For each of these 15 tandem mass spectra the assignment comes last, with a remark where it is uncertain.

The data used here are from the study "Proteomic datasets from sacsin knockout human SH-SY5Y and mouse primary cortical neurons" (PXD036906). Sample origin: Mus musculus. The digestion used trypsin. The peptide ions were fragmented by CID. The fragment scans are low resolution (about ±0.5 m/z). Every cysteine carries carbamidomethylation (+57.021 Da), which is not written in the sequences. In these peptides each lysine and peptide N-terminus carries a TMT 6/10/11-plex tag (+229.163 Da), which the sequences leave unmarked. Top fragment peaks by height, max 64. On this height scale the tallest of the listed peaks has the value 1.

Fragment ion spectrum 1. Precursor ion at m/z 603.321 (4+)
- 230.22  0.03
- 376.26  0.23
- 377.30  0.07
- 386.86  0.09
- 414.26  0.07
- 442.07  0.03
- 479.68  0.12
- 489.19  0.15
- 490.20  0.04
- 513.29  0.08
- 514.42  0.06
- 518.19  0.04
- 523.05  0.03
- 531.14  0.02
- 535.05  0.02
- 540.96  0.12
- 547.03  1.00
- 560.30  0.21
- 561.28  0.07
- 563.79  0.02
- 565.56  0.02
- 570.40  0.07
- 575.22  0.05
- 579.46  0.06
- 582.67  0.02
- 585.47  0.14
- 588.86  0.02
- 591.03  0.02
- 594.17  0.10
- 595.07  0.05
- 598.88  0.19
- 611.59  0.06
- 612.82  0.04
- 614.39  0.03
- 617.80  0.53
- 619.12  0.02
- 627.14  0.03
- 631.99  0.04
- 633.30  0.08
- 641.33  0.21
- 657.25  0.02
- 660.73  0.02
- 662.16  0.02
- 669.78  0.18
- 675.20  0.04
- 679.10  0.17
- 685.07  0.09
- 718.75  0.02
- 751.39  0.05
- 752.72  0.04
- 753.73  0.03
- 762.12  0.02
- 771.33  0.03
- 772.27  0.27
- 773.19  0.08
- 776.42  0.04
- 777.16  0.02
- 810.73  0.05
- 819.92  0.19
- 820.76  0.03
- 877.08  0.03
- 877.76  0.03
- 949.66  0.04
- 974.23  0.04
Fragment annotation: nothing assigned
Plausible peptides: unidentified

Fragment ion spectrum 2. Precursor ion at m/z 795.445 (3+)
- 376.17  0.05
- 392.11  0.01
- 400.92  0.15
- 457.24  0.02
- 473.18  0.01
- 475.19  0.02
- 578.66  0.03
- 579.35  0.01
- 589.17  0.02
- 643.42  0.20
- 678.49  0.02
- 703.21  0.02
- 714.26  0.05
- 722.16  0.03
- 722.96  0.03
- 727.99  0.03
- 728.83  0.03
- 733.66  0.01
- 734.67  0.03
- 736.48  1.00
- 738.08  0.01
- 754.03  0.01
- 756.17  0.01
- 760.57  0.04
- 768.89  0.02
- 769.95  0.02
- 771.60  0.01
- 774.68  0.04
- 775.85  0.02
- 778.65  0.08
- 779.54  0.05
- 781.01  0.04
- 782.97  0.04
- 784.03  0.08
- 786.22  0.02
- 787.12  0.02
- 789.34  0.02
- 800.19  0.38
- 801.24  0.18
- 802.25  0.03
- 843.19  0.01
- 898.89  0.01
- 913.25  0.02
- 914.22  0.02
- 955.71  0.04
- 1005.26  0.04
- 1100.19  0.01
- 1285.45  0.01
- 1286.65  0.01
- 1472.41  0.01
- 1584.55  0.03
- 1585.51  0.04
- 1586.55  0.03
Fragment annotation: nothing assigned
Plausible peptides: not identified

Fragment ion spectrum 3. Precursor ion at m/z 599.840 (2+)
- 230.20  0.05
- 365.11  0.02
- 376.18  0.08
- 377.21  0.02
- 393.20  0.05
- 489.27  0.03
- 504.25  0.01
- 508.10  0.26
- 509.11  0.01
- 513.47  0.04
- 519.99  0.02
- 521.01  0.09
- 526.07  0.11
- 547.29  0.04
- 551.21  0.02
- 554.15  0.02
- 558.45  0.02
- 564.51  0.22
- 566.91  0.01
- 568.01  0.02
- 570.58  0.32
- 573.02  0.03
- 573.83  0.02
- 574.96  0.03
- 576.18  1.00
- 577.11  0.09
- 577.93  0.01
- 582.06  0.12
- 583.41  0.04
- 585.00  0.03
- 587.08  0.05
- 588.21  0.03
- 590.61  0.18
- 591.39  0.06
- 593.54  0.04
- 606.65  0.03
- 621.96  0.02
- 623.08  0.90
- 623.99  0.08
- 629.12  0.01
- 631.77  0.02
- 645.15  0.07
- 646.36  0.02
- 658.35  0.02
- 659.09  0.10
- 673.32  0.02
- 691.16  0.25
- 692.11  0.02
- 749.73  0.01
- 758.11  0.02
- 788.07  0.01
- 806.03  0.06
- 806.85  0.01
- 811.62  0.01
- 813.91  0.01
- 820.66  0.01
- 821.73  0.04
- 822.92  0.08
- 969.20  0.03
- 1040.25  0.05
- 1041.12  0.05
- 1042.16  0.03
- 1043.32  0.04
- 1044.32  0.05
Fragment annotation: nothing assigned
Plausible peptides: no reliable match

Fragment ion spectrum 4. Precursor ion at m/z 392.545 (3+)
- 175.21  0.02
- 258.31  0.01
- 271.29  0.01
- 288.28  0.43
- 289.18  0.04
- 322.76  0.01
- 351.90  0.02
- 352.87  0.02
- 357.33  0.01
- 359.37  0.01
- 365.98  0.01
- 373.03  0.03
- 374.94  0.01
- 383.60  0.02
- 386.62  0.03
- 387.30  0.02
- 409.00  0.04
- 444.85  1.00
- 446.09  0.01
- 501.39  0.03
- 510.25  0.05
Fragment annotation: nothing assigned
Plausible peptides: unknown

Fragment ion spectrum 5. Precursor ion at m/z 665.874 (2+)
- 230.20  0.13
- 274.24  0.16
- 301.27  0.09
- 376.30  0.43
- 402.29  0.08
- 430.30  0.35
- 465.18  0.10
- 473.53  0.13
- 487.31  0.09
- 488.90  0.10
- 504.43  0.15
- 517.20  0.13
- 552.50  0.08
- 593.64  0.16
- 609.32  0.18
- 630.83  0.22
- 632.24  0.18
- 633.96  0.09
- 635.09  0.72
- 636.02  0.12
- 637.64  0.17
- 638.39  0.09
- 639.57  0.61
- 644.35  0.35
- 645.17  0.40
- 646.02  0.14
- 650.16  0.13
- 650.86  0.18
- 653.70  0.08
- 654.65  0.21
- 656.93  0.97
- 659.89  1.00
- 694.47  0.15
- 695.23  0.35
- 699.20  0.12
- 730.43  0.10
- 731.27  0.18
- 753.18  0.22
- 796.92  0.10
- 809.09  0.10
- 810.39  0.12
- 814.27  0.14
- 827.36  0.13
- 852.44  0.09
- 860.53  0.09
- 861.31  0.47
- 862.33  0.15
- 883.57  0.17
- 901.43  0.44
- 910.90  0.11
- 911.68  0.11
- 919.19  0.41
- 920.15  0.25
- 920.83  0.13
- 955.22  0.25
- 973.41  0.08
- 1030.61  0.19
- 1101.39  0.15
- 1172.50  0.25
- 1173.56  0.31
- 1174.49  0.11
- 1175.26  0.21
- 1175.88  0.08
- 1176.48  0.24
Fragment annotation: y1 +K 376.30, y2 +Q 504.43, y5 +SFY 901.43, y6 +E 1030.61, b1 +A 301.27, b2 +E 430.30, b3 +S 517.20, b5 +FY 827.36, y2-NH3 487.31, a2 402.29, precursor-H2O(2+) 656.93
Plausible peptides:
1. AESFYQK, 0.60
2. other, 0.40

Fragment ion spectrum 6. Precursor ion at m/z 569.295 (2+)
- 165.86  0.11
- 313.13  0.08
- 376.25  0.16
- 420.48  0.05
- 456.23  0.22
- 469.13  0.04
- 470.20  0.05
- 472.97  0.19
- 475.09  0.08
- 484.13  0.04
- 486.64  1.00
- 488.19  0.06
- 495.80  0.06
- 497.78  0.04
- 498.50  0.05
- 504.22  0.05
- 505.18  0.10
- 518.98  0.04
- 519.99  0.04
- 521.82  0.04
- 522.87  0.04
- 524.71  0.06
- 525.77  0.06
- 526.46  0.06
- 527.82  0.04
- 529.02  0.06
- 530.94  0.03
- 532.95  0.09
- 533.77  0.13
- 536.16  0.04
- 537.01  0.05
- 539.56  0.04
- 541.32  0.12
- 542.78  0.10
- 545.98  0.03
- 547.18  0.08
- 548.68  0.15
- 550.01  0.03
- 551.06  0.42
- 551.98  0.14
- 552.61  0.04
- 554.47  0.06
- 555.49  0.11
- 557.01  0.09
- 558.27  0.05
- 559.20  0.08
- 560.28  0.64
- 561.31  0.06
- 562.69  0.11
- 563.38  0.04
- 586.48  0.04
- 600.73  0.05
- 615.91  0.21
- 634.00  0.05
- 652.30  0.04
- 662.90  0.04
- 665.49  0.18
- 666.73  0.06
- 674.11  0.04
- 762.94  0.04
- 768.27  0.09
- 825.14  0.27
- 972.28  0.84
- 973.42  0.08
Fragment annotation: nothing assigned
Plausible peptides: no peptide assigned

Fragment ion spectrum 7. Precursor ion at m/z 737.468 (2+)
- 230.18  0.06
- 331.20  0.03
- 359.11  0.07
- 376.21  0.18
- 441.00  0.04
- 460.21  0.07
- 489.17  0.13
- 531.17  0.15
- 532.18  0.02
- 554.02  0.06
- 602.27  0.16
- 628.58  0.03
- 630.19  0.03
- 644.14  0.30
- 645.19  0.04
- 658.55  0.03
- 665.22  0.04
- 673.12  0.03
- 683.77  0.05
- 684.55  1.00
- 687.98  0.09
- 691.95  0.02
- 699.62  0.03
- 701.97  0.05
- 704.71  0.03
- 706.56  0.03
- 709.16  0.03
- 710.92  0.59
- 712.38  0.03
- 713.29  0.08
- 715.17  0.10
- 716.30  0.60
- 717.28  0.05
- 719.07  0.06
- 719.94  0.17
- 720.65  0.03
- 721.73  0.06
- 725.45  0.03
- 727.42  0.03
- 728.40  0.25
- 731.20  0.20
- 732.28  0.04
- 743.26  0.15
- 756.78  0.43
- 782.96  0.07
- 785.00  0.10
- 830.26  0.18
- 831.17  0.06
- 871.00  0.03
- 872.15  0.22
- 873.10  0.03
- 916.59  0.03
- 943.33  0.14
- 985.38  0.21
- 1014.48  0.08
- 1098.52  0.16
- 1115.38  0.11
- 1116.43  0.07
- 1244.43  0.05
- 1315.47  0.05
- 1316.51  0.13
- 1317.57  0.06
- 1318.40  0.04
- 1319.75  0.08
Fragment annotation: nothing assigned
Plausible peptides: no confident match

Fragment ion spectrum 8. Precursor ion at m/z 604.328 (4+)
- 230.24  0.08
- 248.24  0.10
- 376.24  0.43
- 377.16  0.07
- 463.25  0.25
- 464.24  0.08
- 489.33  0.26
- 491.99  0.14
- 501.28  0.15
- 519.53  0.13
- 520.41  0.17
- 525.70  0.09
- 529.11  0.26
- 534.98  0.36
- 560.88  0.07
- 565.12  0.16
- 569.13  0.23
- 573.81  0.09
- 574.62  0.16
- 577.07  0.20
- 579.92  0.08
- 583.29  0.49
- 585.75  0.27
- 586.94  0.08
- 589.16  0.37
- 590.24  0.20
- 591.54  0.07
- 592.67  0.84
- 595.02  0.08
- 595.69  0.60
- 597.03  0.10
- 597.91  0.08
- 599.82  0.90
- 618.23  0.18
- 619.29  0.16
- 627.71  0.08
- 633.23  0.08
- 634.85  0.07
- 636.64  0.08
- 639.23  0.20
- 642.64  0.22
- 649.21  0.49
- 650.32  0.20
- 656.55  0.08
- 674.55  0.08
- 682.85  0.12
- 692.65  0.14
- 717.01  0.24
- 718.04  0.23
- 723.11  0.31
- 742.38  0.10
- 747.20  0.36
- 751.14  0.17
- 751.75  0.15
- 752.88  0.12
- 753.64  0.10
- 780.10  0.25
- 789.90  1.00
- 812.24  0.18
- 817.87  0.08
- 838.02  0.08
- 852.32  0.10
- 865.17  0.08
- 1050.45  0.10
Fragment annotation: nothing assigned
Plausible peptides: no reliable match

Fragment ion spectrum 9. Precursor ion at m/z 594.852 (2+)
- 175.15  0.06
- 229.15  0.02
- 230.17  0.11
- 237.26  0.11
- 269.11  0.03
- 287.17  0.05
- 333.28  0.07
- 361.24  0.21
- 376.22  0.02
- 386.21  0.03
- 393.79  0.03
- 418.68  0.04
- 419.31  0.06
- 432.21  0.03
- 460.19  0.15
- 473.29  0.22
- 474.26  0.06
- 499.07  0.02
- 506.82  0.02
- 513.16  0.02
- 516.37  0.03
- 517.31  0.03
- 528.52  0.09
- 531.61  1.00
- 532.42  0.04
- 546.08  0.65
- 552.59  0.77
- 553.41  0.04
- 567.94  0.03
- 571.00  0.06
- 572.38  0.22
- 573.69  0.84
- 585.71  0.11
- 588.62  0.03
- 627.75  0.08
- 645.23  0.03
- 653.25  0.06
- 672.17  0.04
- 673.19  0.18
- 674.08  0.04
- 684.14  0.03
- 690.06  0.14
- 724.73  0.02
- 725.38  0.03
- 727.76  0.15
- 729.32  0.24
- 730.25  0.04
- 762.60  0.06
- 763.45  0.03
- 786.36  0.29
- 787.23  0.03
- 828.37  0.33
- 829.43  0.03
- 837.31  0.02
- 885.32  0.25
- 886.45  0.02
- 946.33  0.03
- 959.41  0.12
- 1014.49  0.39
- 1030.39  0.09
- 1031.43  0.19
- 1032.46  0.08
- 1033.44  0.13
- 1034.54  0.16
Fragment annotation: y1 +R 175.15, y7 729.32, y8 +V 828.37, b1 +M 361.24, b2 +V 460.19, b5 +GGV 673.19, b6 +L 786.36, b7 +V 885.32, b8 +E 1014.49, y3-NH3 386.21, a2 432.21, precursor-H2O(2+) 585.71, b5+i 674.08, y7+i 730.25, b6+i 787.23, y8+i 829.43, b7+i 886.45
Plausible peptides:
1. MVGGVLVER, 0.90
Calculated mass: 1187.6899 Da
Order not fixed by the main ion series: G3-V5

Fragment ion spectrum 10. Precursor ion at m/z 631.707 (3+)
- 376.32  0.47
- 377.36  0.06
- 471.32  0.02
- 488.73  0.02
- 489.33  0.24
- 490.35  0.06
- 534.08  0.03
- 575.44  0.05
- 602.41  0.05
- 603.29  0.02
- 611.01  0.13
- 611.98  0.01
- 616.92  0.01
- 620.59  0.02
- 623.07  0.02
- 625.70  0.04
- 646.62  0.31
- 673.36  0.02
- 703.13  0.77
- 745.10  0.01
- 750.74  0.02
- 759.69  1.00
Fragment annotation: y1 +K 376.32, y2 +L 489.33, y3 +L 602.41, y4 +A 673.36, b8(2+) 575.44, b9(2+) +A 611.01, b10(2+) +A 646.62, b11(2+) +L 703.13, b12(2+) +L 759.69, precursor-H2O(3+) 625.70, y1+i 377.36, y2+i 490.35, y3+i 603.29
Plausible peptides:
1. LAYQESEVAALLK, 0.90
Calculated mass: 1892.1025 Da
Order not fixed by the main ion series: L1-V8

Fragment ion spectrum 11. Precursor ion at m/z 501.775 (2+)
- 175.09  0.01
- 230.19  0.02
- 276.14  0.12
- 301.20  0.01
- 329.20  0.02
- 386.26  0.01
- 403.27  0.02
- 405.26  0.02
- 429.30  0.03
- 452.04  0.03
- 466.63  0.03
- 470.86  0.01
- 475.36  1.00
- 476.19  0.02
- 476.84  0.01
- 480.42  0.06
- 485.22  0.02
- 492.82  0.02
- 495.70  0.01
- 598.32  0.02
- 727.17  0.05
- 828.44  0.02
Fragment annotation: y1 +R 175.09, y2 +T 276.14, y3 +E 405.26, b1 +A 301.20, b4 +APE 598.32, b6 +ET 828.44, precursor-H2O(2+) 492.82
Plausible peptides:
1. AAPEETR, 0.30
2. VGDPETR, 0.30
3. VGPDTER, 0.05
4. other, 0.35
More than one sequence is compatible with the scan.

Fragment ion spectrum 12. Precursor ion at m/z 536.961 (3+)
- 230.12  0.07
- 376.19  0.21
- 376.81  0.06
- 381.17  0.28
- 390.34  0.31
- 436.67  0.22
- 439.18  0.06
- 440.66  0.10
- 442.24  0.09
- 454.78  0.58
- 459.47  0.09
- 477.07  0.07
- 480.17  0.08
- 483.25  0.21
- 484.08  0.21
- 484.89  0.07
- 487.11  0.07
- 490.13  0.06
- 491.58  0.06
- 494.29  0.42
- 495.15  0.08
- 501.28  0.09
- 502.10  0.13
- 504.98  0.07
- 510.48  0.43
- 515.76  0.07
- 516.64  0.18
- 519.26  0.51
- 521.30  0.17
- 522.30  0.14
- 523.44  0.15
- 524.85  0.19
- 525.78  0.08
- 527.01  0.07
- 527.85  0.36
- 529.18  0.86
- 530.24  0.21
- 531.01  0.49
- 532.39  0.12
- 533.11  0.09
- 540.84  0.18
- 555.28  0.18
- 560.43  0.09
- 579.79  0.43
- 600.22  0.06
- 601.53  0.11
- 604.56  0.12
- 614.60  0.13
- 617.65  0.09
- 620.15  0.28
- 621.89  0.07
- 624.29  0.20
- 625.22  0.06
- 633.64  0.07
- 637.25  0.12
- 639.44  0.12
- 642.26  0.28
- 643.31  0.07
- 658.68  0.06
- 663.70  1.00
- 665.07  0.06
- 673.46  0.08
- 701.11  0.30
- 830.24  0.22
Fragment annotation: y4 529.18, y6 +GD 701.11, y7 +E 830.24, y9(2+) +SH 527.85, y11(2+) +VI 633.64, b2 +LV 442.24, b3 +I 555.28, b4 +S 642.26, b5(2+) +H 390.34, b6(2+) +E 454.78, b7(2+) +G 483.25, b8(2+) +D 540.84, b4-H2O 624.29, precursor-H2O(3+) 531.01, y4+i 530.24, b4-H2O+i 625.22, b4+i 643.31
Plausible peptides:
1. LVISHEGDPAWR, 0.90
Calculated mass: 1607.8623 Da
Order not fixed by the main ion series: P9-R12

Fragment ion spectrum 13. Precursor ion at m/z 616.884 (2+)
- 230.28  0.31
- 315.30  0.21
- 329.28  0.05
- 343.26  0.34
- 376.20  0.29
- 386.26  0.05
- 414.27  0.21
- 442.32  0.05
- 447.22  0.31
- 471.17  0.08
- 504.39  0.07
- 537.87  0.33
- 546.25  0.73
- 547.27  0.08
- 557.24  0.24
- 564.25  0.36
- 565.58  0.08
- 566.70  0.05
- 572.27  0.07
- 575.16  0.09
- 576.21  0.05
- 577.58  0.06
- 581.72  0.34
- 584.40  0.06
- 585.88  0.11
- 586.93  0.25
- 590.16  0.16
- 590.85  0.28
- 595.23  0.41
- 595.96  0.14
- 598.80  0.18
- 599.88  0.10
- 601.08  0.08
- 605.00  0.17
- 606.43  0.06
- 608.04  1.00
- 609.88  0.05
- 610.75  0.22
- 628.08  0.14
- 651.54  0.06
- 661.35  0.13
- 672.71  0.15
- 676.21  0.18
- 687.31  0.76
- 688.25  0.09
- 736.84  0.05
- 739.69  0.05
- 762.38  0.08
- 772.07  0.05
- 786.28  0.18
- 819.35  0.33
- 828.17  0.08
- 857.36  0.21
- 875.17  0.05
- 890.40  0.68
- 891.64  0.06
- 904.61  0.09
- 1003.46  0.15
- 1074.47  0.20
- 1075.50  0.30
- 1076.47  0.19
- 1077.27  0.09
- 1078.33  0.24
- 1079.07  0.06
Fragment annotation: y1 +K 376.20, y3 +GL 546.25, y4 +D 661.35, y5 +T 762.38, y6 +Q 890.40, b1 +L 343.26, b2 +Q 471.17, b3 +T 572.27, b4 +D 687.31, b6 +GL 857.36, a1 315.30, precursor-H2O(2+) 608.04, y3+i 547.27, b4+i 688.25
Plausible peptides:
1. LQTDGLK, 0.50
2. other, 0.50

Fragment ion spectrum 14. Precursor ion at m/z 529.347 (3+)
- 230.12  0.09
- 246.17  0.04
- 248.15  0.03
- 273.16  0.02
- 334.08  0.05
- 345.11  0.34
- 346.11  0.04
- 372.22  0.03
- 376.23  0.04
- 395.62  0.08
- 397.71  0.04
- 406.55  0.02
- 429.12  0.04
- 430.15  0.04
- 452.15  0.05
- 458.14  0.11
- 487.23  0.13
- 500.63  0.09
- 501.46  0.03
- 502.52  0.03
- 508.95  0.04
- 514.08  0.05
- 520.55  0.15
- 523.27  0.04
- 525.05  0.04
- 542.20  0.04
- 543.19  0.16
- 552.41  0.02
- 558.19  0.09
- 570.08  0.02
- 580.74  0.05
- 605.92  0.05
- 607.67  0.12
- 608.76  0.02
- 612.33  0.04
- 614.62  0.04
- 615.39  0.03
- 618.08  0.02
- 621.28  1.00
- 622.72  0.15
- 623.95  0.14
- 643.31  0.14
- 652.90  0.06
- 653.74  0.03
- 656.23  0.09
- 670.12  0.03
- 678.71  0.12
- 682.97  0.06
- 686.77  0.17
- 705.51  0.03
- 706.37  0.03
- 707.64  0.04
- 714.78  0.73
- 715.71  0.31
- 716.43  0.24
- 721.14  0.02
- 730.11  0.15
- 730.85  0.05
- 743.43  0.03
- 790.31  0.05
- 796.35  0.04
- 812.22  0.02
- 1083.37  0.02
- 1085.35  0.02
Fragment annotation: y1 +K 376.23, y5(2+) 508.95, y7(2+) +PQ 621.28, b1 +D 345.11, b5 796.35, b7(2+) +GK 605.92, y2-NH3 716.43
Plausible peptides:
1. DPQLLGKK, 0.65
2. other, 0.35

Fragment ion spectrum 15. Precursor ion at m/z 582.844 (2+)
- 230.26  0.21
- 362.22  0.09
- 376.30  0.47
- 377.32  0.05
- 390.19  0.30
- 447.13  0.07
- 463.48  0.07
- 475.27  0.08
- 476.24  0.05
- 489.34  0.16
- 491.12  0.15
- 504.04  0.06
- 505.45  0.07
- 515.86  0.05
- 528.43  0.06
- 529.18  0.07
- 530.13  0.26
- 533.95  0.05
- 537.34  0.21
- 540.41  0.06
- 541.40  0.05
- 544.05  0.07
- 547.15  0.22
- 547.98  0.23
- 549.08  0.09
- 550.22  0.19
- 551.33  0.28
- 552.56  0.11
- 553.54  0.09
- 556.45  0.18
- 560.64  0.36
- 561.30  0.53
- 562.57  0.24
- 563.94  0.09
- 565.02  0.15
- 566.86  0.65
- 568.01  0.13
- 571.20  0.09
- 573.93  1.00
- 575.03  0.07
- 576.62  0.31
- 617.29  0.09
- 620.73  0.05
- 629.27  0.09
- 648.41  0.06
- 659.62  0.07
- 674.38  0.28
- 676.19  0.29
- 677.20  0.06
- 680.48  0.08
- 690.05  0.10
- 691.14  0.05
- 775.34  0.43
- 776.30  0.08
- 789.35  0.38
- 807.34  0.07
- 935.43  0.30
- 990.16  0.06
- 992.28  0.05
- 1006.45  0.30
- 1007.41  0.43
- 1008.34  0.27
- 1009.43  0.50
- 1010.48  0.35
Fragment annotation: nothing assigned
Plausible peptides: no reliable match